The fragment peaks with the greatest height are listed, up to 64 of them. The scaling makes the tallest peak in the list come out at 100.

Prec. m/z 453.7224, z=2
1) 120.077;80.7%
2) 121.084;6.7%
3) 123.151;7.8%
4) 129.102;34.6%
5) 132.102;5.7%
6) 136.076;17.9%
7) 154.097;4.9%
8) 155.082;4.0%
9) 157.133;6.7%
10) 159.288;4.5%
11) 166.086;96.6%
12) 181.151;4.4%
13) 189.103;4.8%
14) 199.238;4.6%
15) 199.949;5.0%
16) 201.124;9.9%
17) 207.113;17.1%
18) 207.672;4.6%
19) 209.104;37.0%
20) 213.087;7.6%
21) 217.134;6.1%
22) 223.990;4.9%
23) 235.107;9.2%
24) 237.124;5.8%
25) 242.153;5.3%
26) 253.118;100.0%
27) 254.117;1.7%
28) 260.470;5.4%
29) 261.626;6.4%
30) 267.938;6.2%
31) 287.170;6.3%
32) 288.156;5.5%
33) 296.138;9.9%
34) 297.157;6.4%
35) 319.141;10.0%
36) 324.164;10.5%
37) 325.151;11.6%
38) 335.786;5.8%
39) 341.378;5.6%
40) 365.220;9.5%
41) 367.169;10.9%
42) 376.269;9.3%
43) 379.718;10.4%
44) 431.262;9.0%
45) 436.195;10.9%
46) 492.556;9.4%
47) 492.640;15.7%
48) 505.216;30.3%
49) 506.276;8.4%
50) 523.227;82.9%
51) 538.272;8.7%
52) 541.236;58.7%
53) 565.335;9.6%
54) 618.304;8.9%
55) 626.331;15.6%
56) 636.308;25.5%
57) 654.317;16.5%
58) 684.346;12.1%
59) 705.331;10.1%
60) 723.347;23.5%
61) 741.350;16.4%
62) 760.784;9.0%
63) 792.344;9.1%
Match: HASASSISF
Assignment confidence: 99%
Mods: none | Bonds covered: 6 of 8 | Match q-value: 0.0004 | From protein: Elongin-A (ELOA, Q14241) | Residues: 707-715 | Species: Homo sapiens | Neutral mass: 905.430 Da
Fragment assignments: 253.12 -> y2; 166.09 -> y1; 523.23 -> b6-H2O; 541.24 -> b6; 209.10 -> b2; 636.31 -> b7-H2O; 723.35 -> b8-H2O; 654.32 -> b7; 741.35 -> b8; 367.17 -> b4; 436.20 -> b5-H2O; 201.12 -> int. SI; 296.14 -> b3; 235.11 -> y2-H2O; 288.16 -> int. SSI

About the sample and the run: The sample was taken from Homo sapiens. Conditions of this sample: strain: C1R.B*35:01; material: B-lymphoblastoid cells; genotype: transfected with HLA-B*35:01; treatment: uninfected; extract: HLA class I peptides immunopurified with W6/32 antibody; fraction: pool 5. The peptides were not produced by a protease digestion step. Instrument = Q Exactive.